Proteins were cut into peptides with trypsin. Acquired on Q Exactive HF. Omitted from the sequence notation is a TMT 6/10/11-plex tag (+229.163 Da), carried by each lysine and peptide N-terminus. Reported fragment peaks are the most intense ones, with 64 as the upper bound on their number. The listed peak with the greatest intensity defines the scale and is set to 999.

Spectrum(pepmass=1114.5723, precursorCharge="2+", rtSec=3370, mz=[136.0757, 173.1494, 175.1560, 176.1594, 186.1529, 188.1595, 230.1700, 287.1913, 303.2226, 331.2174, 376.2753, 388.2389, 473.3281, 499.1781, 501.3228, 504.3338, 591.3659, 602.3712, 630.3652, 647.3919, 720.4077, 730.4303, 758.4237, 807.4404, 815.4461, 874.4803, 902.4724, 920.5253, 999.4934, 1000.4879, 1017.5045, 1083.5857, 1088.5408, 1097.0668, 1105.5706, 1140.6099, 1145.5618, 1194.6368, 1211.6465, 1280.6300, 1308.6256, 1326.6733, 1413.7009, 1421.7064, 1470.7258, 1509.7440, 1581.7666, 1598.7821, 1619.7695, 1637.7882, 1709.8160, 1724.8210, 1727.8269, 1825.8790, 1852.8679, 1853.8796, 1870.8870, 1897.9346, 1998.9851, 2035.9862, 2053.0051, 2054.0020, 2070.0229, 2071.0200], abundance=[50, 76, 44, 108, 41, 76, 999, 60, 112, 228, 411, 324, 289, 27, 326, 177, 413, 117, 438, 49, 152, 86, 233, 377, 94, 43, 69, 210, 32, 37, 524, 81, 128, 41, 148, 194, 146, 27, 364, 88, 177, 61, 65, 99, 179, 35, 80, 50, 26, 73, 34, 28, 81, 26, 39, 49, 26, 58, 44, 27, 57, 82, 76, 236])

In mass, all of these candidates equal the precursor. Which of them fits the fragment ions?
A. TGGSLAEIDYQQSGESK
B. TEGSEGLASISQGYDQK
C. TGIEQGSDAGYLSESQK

C.

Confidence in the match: near certain, 99%
Annotated peaks: Y immonium = 136.0757, whole tag = 230.1700, a1 = 303.2226, b1 = 331.2174, y1 = 376.2753, b2 = 388.2389, a3 = 473.3281, b3 = 501.3228, y2 = 504.3338, y3 = 591.3659, a4 = 602.3712, b4 = 630.3652, y4 = 720.4077, a5 = 730.4303, b5 = 758.4237, y5 = 807.4404, b6 = 815.4461, a7 = 874.4803, b7 = 902.4724, y6 = 920.5253, b8-H2O = 999.4934, b8-H2O isotope = 1000.4879, b8 = 1017.5045, y7 = 1083.5857, b9 = 1088.5408, prec-H2O++ = 1105.5706, y8 = 1140.6099, b10 = 1145.5618, y9 = 1211.6465, a11 = 1280.6300, b11 = 1308.6256, y10 = 1326.6733, y11 = 1413.7009, b12 = 1421.7064, y12 = 1470.7258, y13-NH3 = 1581.7666, y13 = 1598.7821, b14-H2O = 1619.7695, b14 = 1637.7882, y14-H2O = 1709.8160, b15 = 1724.8210, y14 = 1727.8269, b16 = 1852.8679, b16 isotope = 1853.8796, y16 = 1897.9346